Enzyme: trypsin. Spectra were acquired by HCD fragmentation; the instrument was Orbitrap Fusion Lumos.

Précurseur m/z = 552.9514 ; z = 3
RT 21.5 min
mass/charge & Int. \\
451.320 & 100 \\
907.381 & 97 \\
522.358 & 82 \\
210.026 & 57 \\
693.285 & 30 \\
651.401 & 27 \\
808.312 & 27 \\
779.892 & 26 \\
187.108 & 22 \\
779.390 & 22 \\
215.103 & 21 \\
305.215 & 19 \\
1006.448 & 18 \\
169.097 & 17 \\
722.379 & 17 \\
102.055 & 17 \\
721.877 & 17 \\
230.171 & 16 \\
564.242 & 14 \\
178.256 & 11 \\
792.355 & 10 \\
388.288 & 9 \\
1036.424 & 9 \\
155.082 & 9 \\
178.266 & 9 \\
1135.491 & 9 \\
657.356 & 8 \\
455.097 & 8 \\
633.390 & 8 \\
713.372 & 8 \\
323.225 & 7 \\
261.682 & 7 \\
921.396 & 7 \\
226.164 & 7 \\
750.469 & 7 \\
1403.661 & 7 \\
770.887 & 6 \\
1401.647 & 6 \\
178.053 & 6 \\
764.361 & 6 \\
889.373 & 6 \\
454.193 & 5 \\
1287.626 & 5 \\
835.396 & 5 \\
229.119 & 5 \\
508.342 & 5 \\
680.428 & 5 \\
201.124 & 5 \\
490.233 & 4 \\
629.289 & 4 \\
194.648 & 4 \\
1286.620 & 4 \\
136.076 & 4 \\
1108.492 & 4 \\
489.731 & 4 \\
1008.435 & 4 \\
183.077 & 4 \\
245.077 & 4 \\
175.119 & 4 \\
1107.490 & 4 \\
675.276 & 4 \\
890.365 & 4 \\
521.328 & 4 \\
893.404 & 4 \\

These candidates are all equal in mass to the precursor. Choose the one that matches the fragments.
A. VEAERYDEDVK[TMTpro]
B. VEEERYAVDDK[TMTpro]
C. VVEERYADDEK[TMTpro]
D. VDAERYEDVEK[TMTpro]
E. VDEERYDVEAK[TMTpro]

(E)

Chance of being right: 99%
Assigned peaks: y1 (451.320), y1^2 (226.164), y2 (522.358), y2^2 (261.682), y3 (651.401), y4 (750.469), y8^2 (657.356), y9^2 (721.877), y10^2 (779.390), b2 (215.103), b5 (629.289), b6 (792.355), b7 (907.381), b7^2 (454.193), b8 (1006.448), b9 (1135.491), y3-18 (633.390), b7-18 (889.373), a2 (187.108), a6 (764.361), a9 (1107.490), internal VE-28 (201.124), internal VE (229.119), internal DE (245.077), internal ERYD (564.242), E immonium (102.055), Y immonium (136.076), whole tag (305.215), y9^2+i (722.379), y10^2+i (779.892), a9+i (1108.492)